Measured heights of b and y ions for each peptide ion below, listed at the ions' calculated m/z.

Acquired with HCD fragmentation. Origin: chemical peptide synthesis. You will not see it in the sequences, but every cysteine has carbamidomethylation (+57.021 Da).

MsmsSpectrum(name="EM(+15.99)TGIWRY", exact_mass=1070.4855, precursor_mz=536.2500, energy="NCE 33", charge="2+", mz=np.array([182.081,277.085,319.176,338.182,378.133,524.262,637.346,694.367,795.415]), h=np.array([0.19,0.11,0.02,0.26,0.02,1.00,0.27,0.70,0.85]), assignment=["y1","b2","y4^2","y2","b3","y3","y4","y5","y6"])

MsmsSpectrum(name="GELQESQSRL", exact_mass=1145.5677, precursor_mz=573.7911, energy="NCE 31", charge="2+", mz=np.array([132.102,187.071,288.203,295.666,300.155,375.235,424.217,480.759,503.294,590.326,719.368,847.427,960.511]), h=np.array([0.02,0.33,0.05,0.02,0.12,0.15,0.04,0.04,0.13,0.63,1.00,0.67,0.19]), assignment=["y1","b2","y2","y5^2","b3","y3","y7^2","y8^2","y4","y5","y6","y7","y8"])

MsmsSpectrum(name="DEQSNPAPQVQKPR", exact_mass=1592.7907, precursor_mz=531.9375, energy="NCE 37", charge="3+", mz=np.array([175.119,245.077,272.172,373.135,378.230,400.267,426.756,460.167,462.275,510.801,528.325,567.823,574.210,611.339,627.394,755.452,852.505,923.542,1020.595,1134.638]), h=np.array([0.02,0.22,0.14,0.09,0.04,0.08,1.00,0.03,0.13,0.29,0.17,0.03,0.02,0.02,0.23,0.10,0.80,0.07,0.13,0.01]), assignment=["y1","b2","y2","b3","y6^2","y3","y7^2","b4","y8^2","y9^2","y4","y10^2","b5","y11^2","y5","y6","y7","y8","y9","y10"])

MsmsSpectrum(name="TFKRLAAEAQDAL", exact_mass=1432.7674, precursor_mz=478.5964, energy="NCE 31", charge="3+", mz=np.array([132.102,203.139,249.123,394.742,459.264,494.782,533.319,558.812,616.325,646.404,651.844,717.441,788.478,917.520,988.557]), h=np.array([0.45,0.11,0.08,0.04,0.18,0.37,0.03,0.26,1.00,0.02,0.09,0.07,0.08,0.09,0.07]), assignment=["y1","y2","b2","b7^2","b8^2","b9^2","b4","b10^2","b11^2","b5","b12^2","b6","b7","b8","b9"])

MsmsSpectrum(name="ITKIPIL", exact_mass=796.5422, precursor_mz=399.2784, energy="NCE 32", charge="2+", mz=np.array([132.102,215.139,245.186,277.189,342.239,343.234,455.323,456.318,553.371,583.418,666.455,684.465]), h=np.array([0.39,0.11,0.09,0.10,1.00,0.55,0.13,0.43,0.44,0.11,0.09,0.20]), assignment=["y1","b2","y2","b5^2","y3","b3","y4","b4","b5","y5","b6","y6"])

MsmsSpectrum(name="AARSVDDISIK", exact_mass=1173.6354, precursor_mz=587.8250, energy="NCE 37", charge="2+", mz=np.array([143.081,147.113,260.197,299.183,347.229,358.172,386.215,414.714,458.230,460.313,485.283,575.340,600.310,715.337,828.421,876.467,915.453,1028.537]), h=np.array([0.02,0.45,0.16,0.05,0.13,0.07,0.02,0.01,0.06,0.11,0.03,0.03,0.26,1.00,0.15,0.02,0.35,0.04]), assignment=["b2","y1","y2","b3","y3","b7^2","b4","b8^2","b9^2","y4","b5","y5","b6","b7","b8","y8","b9","b10"])

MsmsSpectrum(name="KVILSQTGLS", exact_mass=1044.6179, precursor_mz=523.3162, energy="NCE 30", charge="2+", mz=np.array([106.050,219.134,228.171,276.155,335.218,341.255,377.203,385.742,414.253,454.339,470.795,505.262,541.371,592.294,669.429,705.378,770.477,818.462,827.499,940.583]), h=np.array([0.31,0.24,0.05,0.03,0.02,0.22,0.11,0.05,0.06,0.29,0.02,0.04,0.08,0.07,0.11,0.04,0.11,0.02,1.00,0.20]), assignment=["y1","y2","b2","y3","b6^2","b3","y4","b7^2","b8^2","b4","b9^2","y5","b5","y6","b6","y7","b7","y8","b8","b9"])

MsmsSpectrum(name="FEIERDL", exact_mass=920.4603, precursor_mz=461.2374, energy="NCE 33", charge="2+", mz=np.array([132.102,247.129,277.118,403.230,532.273,645.357,774.399,790.373]), h=np.array([0.07,0.02,0.20,0.10,0.44,1.00,0.42,0.01]), assignment=["y1","y2","b2","y3","y4","y5","y6","b6"])

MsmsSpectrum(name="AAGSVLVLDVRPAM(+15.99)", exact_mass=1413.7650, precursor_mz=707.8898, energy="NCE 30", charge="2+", mz=np.array([143.081,166.053,200.103,237.090,287.135,334.143,386.203,490.244,499.287,589.313,598.356,704.340,711.440,817.424,826.467,916.492,1029.576,1081.636,1128.645,1215.677,1272.698]), h=np.array([0.11,0.05,0.11,0.02,0.22,0.19,0.25,0.21,0.21,0.71,0.13,0.51,0.02,1.00,0.03,0.83,0.78,0.10,0.12,0.03,0.03]), assignment=["b2","y1","b3","y2","b4","y3","b5","y4","b6","y5","b7","y6","b8","y7","b9","y8","y9","b11","y10","y11","y12"])

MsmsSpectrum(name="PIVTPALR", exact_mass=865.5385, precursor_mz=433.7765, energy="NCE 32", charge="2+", mz=np.array([175.119,211.144,228.650,288.203,310.213,359.240,411.260,456.293,557.341,656.409,769.493]), h=np.array([0.20,0.35,0.01,0.01,0.05,0.01,0.02,0.27,0.33,1.00,0.28]), assignment=["y1","b2","y4^2","y2","b3","y3","b4","y4","y5","y6","y7"])

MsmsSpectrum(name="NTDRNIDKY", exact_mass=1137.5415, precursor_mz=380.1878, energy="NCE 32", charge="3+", mz=np.array([182.081,216.098,269.647,310.176,404.719,425.203,462.233,487.226,512.757,538.287,601.269,829.380]), h=np.array([0.67,0.06,0.08,0.59,0.18,1.00,0.19,0.23,0.08,0.09,0.08,0.03]), assignment=["y1","b2","y4^2","y2","y6^2","y3","y7^2","b4","y8^2","y4","b5","b7"])

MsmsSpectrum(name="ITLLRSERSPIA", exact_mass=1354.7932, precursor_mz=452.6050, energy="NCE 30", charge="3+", mz=np.array([203.139,215.139,300.192,458.254,514.796,528.812,571.338,577.338,621.862,633.880,759.400]), h=np.array([0.01,0.06,0.01,0.02,0.08,0.05,0.50,0.04,1.00,0.02,0.01]), assignment=["y2","b2","y3","y8^2","y9^2","b9^2","y10^2","b10^2","y11^2","b11^2","y7"])